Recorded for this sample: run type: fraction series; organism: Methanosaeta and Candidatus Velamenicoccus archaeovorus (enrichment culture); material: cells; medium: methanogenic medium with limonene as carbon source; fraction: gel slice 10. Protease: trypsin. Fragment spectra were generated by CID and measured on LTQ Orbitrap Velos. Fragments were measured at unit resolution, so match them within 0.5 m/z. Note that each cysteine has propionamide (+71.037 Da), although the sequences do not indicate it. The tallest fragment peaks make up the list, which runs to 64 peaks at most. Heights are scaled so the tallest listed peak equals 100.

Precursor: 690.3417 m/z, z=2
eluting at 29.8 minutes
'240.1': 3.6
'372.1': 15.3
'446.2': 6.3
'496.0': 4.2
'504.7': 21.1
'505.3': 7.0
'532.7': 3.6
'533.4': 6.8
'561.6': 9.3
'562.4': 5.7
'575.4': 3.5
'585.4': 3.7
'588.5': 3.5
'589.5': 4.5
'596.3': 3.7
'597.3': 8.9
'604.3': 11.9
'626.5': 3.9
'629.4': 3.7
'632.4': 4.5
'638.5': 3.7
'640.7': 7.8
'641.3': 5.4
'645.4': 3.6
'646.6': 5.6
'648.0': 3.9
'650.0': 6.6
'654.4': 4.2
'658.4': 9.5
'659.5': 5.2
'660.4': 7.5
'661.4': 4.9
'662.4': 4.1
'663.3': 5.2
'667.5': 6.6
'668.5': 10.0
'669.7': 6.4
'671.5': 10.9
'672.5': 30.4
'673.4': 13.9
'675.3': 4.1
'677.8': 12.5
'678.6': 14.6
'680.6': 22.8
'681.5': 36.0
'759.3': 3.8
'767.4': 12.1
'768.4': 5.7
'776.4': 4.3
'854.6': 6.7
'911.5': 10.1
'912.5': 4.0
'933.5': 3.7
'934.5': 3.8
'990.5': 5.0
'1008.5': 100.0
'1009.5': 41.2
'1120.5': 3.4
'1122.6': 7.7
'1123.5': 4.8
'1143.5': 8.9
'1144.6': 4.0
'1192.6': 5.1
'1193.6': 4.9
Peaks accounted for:
| m/z | ion |
|---|---|
| 446.2 | y4 |
| 533.4 | y5 |
| 604.3 | y6 |
| 767.4 | y7 |
| 911.5 | y9 |
| 1008.5 | y10 |
| 504.7 | y10++ |
| 1122.6 | y11 |
| 561.6 | y11++ |
| 597.3 | y12++ |
| 372.1 | b4 |
| 776.4 | b8 |
| 934.5 | b10 |
| 1120.5 | b12 |
| 990.5 | y10-H2O |
| 240.1 | b3-H2O |
| 596.3 | b7-NH3 |
| 759.3 | b8-NH3 |
| 681.5 | prec-H2O++ |
| 768.4 | y7 iso1 |
| 912.5 | y9 iso1 |
| 1009.5 | y10 iso1 |
| 1123.5 | y11 iso1 |
Candidate peptides:
  VSANPGSYASGEIK (0.99)
Modified residues: none
Error: -2.9 ppm
Backbone bonds with an ion: 9 of 13
Residues whose order the peaks leave open: V1-S2, G6-S7, G11-E12, I13-K14